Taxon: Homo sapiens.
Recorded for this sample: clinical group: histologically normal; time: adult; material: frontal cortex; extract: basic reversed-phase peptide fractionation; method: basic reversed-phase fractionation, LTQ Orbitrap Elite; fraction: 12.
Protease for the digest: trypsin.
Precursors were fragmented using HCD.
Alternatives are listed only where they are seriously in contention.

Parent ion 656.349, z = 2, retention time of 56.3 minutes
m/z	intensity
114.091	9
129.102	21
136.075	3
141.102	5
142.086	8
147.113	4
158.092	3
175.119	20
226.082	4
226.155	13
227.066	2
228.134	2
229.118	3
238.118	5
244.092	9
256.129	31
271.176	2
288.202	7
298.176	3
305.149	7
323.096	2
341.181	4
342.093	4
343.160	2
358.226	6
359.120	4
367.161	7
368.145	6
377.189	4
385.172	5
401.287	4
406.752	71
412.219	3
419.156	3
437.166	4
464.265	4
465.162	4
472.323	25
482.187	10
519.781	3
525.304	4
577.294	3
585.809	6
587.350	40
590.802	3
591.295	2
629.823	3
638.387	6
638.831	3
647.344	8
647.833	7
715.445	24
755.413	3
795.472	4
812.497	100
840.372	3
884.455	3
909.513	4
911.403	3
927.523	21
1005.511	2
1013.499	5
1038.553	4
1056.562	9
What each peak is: y7 = 812.50, y7^2 = 406.75, y5 = 587.35, b2 = 256.13, y4 = 472.32, y6 = 715.45, y8 = 927.52, y1 = 175.12, int PK = 226.16, b4-H2O = 482.19, a1 = 114.09, y9 = 1056.56, int NE = 244.09, b1 = 142.09, p-H2O^2 = 647.34, y2 = 288.20, b3-H2O = 367.16, p-NH3^2 = 647.83, y10^2 = 585.81, y6^2 = 358.23, int PKDALL = 638.39, b3-NH3 = 368.15, b2-H2O = 238.12, b3 = 385.17, y7-NH3 = 795.47, y3 = 401.29, y8^2 = 464.27, int NED = 359.12, int NE-H2O = 226.08, int PKDAL = 525.30, y9-H2O = 1038.55, y8-H2O = 909.51, int DPK = 341.18, b7 = 840.37, int PKDA = 412.22, y10-NH3^2 = 577.29, y9-H2O^2 = 519.78, b8 = 911.40, y1-NH3 = 158.09, y2-NH3 = 271.18, a2 = 228.13
Assignment: [+42.0106]-VNEDPKDALLR (0.99)
Modified residues: acetylation on the N-terminus
Calculated mass: 1310.6830 Da
Cleavages seen: 10 of 10
Protein: Kinesin-like protein KIF3B (KIF3B, O15066)
Location: 346-356